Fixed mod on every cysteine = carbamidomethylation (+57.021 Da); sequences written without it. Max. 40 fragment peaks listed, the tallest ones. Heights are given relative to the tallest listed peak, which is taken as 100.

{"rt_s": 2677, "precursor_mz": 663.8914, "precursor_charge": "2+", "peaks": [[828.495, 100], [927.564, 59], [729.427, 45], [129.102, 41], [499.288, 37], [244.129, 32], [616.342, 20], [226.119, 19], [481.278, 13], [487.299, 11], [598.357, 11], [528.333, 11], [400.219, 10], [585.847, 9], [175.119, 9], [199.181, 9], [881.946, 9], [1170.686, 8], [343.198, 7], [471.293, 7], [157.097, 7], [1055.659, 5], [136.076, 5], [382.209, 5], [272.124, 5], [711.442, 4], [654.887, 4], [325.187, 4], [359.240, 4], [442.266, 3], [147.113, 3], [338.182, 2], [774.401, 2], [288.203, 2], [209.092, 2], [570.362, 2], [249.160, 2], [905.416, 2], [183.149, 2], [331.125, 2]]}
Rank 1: GVDKVVLEQALR (prob. 99%)
Modifications: none
Calculated monoisotopic mass: 1325.7667 Da
Share of listed intensity explained: 88%
Backbone bonds with an ion: 10 of 11
Order not fixed by the main ion series: G1-V2
Assigned peaks:
  129.102 a2
  157.097 b2
  175.119 y1
  244.129 a3
  272.124 b3
  288.203 y2
  343.198 int(VDK)
  359.240 y3
  382.209 b4-H2O
  400.219 b4
  442.266 int(VDKV)
  471.293 a5
  481.278 b5-H2O
  487.299 y4
  499.288 b5
  528.333 y9^2
  570.362 a6
  585.847 y10^2
  598.357 b6
  616.342 y5
  654.887 p-H2O^2
  711.442 b7
  729.427 y6
  828.495 y7
  927.564 y8
  1055.659 y9
  1170.686 y10

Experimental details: Species in the dataset: Sulfurospirillum multivorans and Sulfurospirillum cavolei NBRC 109482. The sample: material: cells; extract: crude extract, short SDS gel cleanup. Enzyme: trypsin. The fragmentation method was HCD, and the measurements were made on Orbitrap Fusion.